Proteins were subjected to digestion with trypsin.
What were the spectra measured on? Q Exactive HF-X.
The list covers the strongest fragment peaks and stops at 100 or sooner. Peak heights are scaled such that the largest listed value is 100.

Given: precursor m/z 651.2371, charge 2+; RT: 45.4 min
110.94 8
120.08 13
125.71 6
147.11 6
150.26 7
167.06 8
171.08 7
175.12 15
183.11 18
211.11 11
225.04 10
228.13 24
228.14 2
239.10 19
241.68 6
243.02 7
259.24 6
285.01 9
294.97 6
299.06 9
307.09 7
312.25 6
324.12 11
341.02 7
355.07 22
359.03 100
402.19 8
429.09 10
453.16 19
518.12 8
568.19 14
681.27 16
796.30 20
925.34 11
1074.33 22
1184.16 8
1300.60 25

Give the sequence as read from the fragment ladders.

The precursor m/z of 651.2371 at charge 2+ translates to a neutral mass of 1300.460 Da.

Starting from water plus a proton (19.018), the y series reads from the C-terminus:
y1 175.12: +156.10 = R
y2 324.12: +149.00 = C(+45.99)
y3 453.16: +129.04 = E
y4 568.19: +115.03 = D
y5 681.27: +113.08 = L/I
y6 796.30: +115.03 = D
y7 925.34: +129.04 = E
y8 1074.33: +148.99 = C(+45.99)
Subtracting the last y ion from MH+: 227.14 = a gap that fits A + R, or L/I + N, or Q + V (order open)

Reading, N- to C-terminus: (227.14 Da)C[+45.9877]EDLDEC[+45.9877]R (unresolved stretches are given as masses). Any L could be I.

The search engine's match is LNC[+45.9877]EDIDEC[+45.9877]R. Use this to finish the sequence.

227.14: LN, 227.127 by calculation
The peptide's calculated mass is 1300.456 Da.

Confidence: high
Assigned peaks:
ion	m/z
y1	175.12
b2-NH3	211.11
b2	228.13
y2-NH3	307.09
y2	324.12
y3	453.16
y4	568.19
y5	681.27
y6	796.30
y7	925.34
y8	1074.33